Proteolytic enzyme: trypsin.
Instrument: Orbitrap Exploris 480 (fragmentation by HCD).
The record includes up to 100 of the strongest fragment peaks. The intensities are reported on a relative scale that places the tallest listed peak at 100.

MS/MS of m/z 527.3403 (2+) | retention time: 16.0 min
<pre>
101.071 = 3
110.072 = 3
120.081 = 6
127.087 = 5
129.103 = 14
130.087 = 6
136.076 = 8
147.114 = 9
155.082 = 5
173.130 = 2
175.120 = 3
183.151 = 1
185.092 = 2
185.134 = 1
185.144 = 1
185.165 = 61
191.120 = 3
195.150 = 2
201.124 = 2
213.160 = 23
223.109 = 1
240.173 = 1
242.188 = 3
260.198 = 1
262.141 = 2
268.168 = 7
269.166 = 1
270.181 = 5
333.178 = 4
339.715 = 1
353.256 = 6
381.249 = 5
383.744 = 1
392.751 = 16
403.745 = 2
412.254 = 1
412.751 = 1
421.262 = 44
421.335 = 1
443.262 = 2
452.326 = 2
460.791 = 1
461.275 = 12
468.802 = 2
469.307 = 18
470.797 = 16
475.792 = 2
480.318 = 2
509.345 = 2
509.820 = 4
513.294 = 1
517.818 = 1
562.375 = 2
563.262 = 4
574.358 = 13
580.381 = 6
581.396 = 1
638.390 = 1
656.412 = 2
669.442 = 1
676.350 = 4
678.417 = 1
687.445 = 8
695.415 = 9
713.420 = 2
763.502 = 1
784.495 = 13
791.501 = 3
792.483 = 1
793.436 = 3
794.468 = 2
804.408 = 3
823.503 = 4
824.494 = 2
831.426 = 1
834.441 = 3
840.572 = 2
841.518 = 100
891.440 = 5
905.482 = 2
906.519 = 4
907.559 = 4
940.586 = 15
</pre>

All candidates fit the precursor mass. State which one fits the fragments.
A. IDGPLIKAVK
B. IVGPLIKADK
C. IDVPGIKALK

Final answer: B, IVGPLIKADK.

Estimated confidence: very high
Peak assignments:
841.52	y8
185.17	a2
421.26	y8^2
213.16	b2
392.75	y7^2
470.80	y9^2
940.59	y9
129.10	y1-18
574.36	y5
784.50	y7
461.28	y4
147.11	y1
687.45	y6
268.17	int GPL
130.09	y1-17
270.18	b3
155.08	int GP
381.25	int GPLI
127.09	int GP-28
823.50	y8-18
333.18	y3
907.56	b9
242.19	a3
443.26	y4-18
480.32	b5
195.15	b2-18
262.14	y2
452.33	a5
824.49	y8-17
412.25	y8-18^2
638.39	int PLIKAD
412.75	y8-17^2
383.74	y7-18^2